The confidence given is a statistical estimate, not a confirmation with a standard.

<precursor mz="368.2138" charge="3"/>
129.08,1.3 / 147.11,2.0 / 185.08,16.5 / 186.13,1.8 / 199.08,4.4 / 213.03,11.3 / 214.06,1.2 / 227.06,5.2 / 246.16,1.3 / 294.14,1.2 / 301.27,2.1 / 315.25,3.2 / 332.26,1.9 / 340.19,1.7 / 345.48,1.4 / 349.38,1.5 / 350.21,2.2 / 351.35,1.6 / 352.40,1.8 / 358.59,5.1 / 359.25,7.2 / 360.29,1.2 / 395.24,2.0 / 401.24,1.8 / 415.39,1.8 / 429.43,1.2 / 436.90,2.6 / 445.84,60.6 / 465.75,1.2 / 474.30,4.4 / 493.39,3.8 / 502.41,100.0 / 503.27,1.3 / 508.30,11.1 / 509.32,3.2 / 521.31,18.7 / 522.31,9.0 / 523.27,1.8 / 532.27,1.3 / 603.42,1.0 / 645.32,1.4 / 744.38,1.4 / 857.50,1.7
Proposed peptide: VLRMEDLVK [confident, 99%]
Calculated mass: 1101.6216 Da
Error: -1.9 ppm
Share of listed intensity explained: 70%
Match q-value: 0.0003
From protein: Fructose-1,6-bisphosphatase class 2 (glpX, Q03224)
Protein positions: 253-261
Organism: Bacillus subtilis
Peak identities:
* 359.25 = y3+
* 474.30 = y4+
* 445.84 = y7++
* 502.41 = y8++
* 213.03 = b2+
* 315.25 = b5++
* 358.59 = y6-H2O++
* 436.90 = y7-H2O++
* 493.39 = y8-H2O++
* 185.08 = a2+ or b3++
* 360.29 = y3+ M+1

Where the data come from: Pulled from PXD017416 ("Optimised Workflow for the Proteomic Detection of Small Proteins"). Organism: Bacillus subtilis subsp. subtilis str. 168. Conditions of this sample: strain: 168 trp+; material: cells (intracellular proteins); extract: Lys-C digest; method: LTQ Orbitrap Elite, CID. These are CID spectra. Fragment m/z values are accurate only to about 0.5.